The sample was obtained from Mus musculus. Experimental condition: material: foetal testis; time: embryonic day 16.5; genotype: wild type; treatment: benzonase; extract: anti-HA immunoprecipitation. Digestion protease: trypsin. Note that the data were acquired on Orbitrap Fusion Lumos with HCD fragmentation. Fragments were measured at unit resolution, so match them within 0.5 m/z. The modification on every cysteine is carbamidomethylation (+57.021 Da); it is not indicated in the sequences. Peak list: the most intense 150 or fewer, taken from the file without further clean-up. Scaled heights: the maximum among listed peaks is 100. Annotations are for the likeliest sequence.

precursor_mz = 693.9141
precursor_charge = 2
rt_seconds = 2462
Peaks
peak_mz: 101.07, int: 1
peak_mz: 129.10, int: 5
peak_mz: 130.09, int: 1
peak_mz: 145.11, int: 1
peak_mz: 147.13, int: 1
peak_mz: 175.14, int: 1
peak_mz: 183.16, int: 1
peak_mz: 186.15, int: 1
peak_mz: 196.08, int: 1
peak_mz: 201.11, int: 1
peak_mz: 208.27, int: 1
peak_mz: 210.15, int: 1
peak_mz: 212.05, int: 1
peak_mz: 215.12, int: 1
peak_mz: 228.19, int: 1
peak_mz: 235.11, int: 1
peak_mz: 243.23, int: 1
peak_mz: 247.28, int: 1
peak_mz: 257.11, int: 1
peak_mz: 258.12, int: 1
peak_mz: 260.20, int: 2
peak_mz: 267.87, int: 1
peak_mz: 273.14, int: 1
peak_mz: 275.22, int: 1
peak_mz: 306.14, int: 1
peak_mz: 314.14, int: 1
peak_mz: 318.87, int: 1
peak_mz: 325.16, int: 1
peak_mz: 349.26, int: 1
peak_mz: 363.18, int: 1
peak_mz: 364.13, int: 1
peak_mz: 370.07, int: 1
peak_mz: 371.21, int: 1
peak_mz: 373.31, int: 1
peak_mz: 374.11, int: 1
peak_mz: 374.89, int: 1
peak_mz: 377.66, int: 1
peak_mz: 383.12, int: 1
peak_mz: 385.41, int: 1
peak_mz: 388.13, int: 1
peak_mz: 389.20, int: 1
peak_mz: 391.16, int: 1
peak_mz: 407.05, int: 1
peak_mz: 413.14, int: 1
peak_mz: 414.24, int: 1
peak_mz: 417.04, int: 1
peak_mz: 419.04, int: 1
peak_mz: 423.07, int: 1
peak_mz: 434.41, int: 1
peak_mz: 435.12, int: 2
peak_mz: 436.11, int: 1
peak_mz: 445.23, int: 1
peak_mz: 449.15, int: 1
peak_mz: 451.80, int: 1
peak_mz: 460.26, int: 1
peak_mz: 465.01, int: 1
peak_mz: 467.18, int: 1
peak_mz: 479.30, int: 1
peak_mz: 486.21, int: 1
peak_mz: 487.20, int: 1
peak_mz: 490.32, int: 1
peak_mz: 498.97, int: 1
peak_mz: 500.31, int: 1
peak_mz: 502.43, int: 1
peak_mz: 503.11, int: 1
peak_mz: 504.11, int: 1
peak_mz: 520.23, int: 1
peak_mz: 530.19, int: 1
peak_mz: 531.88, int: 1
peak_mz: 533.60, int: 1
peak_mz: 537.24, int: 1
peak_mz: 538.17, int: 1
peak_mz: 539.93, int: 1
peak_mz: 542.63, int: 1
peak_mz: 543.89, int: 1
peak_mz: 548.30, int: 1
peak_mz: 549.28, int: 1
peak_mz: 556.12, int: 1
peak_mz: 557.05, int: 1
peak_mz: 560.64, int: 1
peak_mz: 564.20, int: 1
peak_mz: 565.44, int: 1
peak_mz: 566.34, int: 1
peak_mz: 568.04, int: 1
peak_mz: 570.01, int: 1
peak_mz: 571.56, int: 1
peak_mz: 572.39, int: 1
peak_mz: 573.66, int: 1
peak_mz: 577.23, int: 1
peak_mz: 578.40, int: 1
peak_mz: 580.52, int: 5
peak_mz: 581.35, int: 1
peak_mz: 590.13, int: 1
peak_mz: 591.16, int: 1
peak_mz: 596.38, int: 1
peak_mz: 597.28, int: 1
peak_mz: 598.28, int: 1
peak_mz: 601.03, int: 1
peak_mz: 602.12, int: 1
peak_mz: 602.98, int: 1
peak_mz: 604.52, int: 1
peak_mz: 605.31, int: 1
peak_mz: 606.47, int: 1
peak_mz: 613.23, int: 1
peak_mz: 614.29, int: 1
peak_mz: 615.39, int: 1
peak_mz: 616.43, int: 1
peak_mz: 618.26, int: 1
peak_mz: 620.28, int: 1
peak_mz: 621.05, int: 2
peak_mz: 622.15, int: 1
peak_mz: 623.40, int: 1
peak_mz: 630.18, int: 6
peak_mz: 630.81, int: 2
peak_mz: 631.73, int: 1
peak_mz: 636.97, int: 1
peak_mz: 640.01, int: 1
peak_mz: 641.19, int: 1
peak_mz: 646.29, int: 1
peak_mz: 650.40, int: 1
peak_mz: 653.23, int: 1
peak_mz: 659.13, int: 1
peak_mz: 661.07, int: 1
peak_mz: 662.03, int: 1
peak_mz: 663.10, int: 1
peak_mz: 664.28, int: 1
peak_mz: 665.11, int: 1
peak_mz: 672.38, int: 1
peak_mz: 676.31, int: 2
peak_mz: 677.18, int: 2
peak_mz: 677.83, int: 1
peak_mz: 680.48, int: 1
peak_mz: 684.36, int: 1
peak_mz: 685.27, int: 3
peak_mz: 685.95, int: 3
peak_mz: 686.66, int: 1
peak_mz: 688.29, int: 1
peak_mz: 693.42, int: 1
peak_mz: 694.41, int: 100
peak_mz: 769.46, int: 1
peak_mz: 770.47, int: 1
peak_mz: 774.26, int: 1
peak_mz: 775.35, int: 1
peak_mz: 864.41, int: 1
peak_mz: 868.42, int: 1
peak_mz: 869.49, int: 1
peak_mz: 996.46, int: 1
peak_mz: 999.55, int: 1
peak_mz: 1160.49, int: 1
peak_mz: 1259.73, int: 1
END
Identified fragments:
- y1, 147.13
- y2, 275.22
- y3, 388.13
- y5, 613.23
- y6, 769.46
- y6^2, 385.41
- y7, 868.42
- y8, 996.46
- y9^2, 580.52
- y10^2, 630.18
- b2, 228.19
- b3, 391.16
- b5, 618.26
- b6, 774.26
- b8, 999.55
- b10^2, 621.05
- y1-H2O, 129.10
- y2-H2O, 257.11
- y2-NH3, 258.12
- y3-NH3, 371.21
- b2-H2O, 210.15
- b3-H2O, 373.31
- a1, 101.07
- a3, 363.18
- prec-H2O^2, 685.27
- y5 13C, 614.29
- y6 13C, 770.47
- y7 13C, 869.49
Sequence: KVYQVRPQLQK 99%
PTMs: none
Calculated monoisotopic mass: 1385.8143 Da
Precursor mass error: -0.5 ppm
Taxon: Mus musculus
Precursor neutral mass: 1385.814 Da
Residues whose order the peaks leave open: P7-Q8